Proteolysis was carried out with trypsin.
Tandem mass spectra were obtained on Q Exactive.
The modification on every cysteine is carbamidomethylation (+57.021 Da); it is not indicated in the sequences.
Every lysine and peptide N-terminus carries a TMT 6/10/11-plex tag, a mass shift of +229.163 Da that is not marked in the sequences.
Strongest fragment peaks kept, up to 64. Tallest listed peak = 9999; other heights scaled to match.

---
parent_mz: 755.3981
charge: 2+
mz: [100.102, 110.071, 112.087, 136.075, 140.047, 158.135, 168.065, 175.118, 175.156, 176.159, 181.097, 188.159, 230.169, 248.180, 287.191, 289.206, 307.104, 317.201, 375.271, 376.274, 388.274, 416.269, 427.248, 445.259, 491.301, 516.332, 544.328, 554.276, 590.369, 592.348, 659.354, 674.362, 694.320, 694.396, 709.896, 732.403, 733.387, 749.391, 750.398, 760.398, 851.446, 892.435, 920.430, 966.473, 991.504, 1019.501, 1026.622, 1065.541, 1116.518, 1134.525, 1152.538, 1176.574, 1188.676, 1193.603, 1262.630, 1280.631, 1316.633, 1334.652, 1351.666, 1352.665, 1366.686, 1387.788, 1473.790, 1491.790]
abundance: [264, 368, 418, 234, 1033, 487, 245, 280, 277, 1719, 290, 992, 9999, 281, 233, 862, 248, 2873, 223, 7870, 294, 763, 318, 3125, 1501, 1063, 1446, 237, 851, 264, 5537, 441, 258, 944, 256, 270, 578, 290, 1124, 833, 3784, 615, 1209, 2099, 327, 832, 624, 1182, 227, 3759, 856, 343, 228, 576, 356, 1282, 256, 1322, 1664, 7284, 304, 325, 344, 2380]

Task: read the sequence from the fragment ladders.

Precursor (2+) at m/z 755.3981: neutral mass 1508.782 Da.

y series, C-terminal end first, starting from the mass of water plus a proton (19.018):
y1 376.274: +357.256 = K(+229.16)
y2 491.301: +115.027 = D
y3 590.369: +99.068 = V
y4 750.398: +160.029 = C(+57.02)
y5 851.446: +101.048 = T
y6 966.473: +115.027 = D
y7 1065.541: +99.068 = V
y8 1193.603: +128.062 = Q
Subtract the last y ion from the whole peptide (MH+): 316.19 = S with the terminal +229.16

b ions read from the N-terminal end; the starting point is a proton (1.007):
b1 317.201: +316.194 = S with the terminal +229.16
b2 445.259: +128.058 = Q
b3 544.328: +99.069 = V
b4 659.354: +115.026 = D
b5 760.398: +101.044 = T
b6 920.430: +160.032 = C(+57.02)
b7 1019.501: +99.071 = V
b8 1134.525: +115.024 = D
Subtracting water and the last b ion from MH+: 357.25 = K(+229.16)

This spectrum was matched to SQVDTCVDK, which has a computed mass of 1508.791 Da.

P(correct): 90%
Explained peaks: y1 = 376.274, y2 = 491.301, y3 = 590.369, y4 = 750.398, y5 = 851.446, y6 = 966.473, y7 = 1065.541, y8 = 1193.603, b1 = 317.201, b2 = 445.259, b3 = 544.328, b4 = 659.354, b5 = 760.398, b6 = 920.430, b7 = 1019.501, b8 = 1134.525, y8-NH3 = 1176.574, b2-H2O = 427.248, b8-H2O = 1116.518, a1 = 289.206, a3 = 516.332, a5 = 732.403, a6 = 892.435, a7 = 991.504, whole tag = 230.169